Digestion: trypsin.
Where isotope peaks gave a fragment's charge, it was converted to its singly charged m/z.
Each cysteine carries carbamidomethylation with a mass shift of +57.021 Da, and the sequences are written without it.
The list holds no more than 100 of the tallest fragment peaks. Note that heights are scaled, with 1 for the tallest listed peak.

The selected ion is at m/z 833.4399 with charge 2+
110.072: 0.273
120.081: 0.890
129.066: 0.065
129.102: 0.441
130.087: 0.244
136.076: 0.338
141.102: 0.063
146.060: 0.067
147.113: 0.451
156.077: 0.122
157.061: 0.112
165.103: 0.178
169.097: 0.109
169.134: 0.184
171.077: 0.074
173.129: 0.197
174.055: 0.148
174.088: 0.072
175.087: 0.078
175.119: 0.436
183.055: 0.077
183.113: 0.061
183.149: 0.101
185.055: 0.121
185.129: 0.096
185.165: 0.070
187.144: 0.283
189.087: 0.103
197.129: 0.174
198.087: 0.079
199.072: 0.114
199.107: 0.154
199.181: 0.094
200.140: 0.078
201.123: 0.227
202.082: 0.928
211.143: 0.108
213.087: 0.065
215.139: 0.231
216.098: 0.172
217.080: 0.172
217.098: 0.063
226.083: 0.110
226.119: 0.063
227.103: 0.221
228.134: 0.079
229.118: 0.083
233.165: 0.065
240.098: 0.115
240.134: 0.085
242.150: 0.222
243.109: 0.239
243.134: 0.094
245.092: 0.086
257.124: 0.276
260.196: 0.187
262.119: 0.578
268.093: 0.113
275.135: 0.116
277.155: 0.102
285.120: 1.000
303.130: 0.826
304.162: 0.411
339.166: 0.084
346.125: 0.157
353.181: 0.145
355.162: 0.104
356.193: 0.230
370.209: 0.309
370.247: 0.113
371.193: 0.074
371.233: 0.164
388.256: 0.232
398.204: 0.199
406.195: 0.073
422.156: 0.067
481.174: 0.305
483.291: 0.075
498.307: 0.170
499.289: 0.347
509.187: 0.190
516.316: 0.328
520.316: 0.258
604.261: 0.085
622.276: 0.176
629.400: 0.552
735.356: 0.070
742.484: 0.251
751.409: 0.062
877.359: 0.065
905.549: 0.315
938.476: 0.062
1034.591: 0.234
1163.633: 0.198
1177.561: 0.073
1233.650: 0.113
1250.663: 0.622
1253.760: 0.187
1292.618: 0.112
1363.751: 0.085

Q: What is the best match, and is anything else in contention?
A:
1. SNTLSEEYIIQQLK, probability 0.99

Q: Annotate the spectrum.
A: y_1 at 147.113, y_2 at 260.196, y_3 at 388.256, y_4 at 516.316, y_5 at 629.400, y_6 at 742.484, y_7 at 905.549, y_8 at 1034.591, y_9 at 1163.633, y_10 at 1250.663, y_11 at 1363.751, b_2 at 202.082, b_3 at 303.130, y_1-H2O at 129.102, y_1-NH3 at 130.087, y_3-H2O at 370.247, y_3-NH3 at 371.233, y_4-H2O at 498.307, y_4-NH3 at 499.289, b_2-NH3 at 185.055, b_3-H2O at 285.120, b_4-H2O at 398.204, a_2 at 174.088, a_3 at 275.135, int. SEE at 346.125, int. IQQ at 370.209, int. EYI at 406.195, int. EEY at 422.156, int. IIQQ at 483.291, int. SEEY at 509.187, Imm-Y at 136.076